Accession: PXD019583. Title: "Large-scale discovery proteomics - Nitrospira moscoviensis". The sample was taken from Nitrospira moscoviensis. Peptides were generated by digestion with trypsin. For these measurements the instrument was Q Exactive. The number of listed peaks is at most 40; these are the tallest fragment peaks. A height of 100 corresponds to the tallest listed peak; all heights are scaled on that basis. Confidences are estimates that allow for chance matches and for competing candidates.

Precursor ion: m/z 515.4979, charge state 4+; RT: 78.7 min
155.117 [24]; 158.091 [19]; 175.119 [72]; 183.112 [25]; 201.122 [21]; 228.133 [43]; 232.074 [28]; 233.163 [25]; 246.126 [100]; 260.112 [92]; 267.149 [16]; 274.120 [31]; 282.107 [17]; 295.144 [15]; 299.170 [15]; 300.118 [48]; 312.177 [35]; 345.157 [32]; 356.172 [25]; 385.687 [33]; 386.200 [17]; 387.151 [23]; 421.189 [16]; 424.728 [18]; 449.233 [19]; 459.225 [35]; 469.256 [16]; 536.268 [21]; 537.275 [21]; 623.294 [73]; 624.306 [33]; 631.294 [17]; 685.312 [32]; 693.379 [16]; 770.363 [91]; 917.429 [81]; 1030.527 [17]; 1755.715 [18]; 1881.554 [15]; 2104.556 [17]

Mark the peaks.
y1-NH3	158.09
y1	175.12
b2	228.13
int AC(cam)	232.07
int C(cam)L-CO	246.13
int FF-CO	267.15
int C(cam)L	274.12
int PSD-H2O	282.11
int FF	295.14
b3	299.17
int PSD	300.12
y2	312.18
int LAC(cam)	345.16
y6++	385.69
b4	386.20
int SPSD	387.15
int C(cam)LF	421.19
y3	449.23
y7++	459.23
y4	536.27
y5	623.29
y10++	631.29
b7	685.31
y6	770.36
y7	917.43
y8	1030.53

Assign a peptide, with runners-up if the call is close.
LNASPSDLAC(cam)LFFSSHHR
Est. probability: 0.99

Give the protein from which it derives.
FIST C-domain domain-containing protein (NITMOv2_0239, A0A0K2G6V2), residues 42 to 59.